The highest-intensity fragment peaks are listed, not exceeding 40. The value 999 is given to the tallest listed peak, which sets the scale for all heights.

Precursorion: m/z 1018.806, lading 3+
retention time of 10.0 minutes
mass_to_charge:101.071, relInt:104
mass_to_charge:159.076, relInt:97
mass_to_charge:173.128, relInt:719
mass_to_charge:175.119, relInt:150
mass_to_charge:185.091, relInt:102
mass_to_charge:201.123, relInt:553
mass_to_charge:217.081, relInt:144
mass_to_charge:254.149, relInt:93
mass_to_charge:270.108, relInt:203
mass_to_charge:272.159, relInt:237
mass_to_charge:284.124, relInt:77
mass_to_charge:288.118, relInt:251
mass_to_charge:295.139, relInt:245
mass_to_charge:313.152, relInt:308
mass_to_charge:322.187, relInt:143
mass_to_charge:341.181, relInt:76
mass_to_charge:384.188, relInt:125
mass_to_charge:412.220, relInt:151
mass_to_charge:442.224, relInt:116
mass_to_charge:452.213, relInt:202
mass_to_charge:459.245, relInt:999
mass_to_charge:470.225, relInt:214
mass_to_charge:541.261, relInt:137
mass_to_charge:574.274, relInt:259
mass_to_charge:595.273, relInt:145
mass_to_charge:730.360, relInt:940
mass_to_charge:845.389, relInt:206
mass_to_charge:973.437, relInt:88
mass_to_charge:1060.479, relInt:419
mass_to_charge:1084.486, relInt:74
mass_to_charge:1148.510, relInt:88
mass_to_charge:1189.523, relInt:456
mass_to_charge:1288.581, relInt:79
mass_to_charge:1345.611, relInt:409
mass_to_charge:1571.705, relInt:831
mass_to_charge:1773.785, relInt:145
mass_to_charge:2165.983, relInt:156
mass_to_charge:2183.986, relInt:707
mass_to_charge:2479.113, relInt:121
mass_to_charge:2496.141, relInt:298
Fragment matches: 175.119 -> y1 +R | 322.187 -> y2 +F | 459.245 -> y3 +H | 574.274 -> y4 +D | 730.360 -> y6 +GV | 845.389 -> y7 +D | 1060.479 -> y9 +SQ | 1189.523 -> y10 +E | 1288.581 -> y11 +V | 1345.611 -> y12 +G | 1571.705 -> y14 +PE | 2183.986 -> y21 | 2496.141 -> y24 +PSQ | 201.123 -> b2 +SL | 272.159 -> b3 +A | 442.224 -> y3-NH3 | 2165.983 -> y21-H2O | 2479.113 -> y24-NH3 | 254.149 -> b3-H2O | 341.181 -> b4-H2O | 470.225 -> b5-H2O | 541.261 -> b6-H2O | 173.128 -> a2 | 159.076 -> int AS | 185.091 -> int PS | 217.081 -> int SE | 270.108 -> int ASE-H2O | 284.124 -> int PEG | 288.118 -> int ASE | 295.139 -> int PSQ-H2O | 313.152 -> int PSQ | 384.188 -> int APSQ | 412.220 -> int PSLN | 101.071 -> imm Q
Match: SLASEAPSQPSLNGGSPEGVESQDGVDHFR [near certain, 99%]
Mods: none; Formula: C127H196N38O50; Theoretical neutral mass: 3053.3962 Da; Bond coverage: 15 of 29; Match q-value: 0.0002; Precursor neutral mass: 3053.396 Da; Residues whose order the peaks leave open: S1-L2, S4-A6, P7-Q9, P10-S16, P17-E18, S22-Q23, G25-V26

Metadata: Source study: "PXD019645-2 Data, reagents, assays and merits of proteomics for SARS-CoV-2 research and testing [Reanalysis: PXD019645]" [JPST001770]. Protein cleavage by trypsin. Acquired on Orbitrap Fusion Lumos.